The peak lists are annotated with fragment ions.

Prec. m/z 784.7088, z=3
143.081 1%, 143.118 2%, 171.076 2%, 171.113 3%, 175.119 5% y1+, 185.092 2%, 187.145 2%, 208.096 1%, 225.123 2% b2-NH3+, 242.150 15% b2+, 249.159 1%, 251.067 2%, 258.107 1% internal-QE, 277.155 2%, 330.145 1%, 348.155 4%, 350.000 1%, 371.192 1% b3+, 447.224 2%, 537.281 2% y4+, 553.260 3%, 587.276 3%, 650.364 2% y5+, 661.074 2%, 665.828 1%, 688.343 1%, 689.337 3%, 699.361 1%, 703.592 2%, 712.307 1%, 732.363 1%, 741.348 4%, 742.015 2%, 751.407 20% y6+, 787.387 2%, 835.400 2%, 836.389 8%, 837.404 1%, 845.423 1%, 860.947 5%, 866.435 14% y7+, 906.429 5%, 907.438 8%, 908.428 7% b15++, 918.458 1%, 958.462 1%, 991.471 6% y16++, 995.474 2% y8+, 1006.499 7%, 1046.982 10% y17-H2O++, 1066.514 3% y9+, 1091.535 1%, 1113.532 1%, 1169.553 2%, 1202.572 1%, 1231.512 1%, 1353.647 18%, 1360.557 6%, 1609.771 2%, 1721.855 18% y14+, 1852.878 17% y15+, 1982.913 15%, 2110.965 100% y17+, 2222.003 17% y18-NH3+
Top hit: LQEEMLQREEAEN(deam)TLQSFR, 99%
Modified residues: deamidation on N13 | Chemical formula: C98H158N28O37S | Explained intensity: 64% | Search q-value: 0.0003 | Protein: Vimentin (VIM, P08670) | Position in protein: 189-207 | Organism: Homo sapiens | Precursor neutral mass: 2351.105 Da | Stretches of unproven order: L1-Q2, L6-E10, Q16-F18

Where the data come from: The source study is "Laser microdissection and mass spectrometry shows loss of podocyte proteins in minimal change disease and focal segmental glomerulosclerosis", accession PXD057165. The sample was obtained from Homo sapiens. The sample: material: kidney glomeruli (laser-microdissected, FFPE biopsy); clinical group: membranous nephropathy. Proteolytic enzyme: trypsin. Acquisition was done on Q Exactive.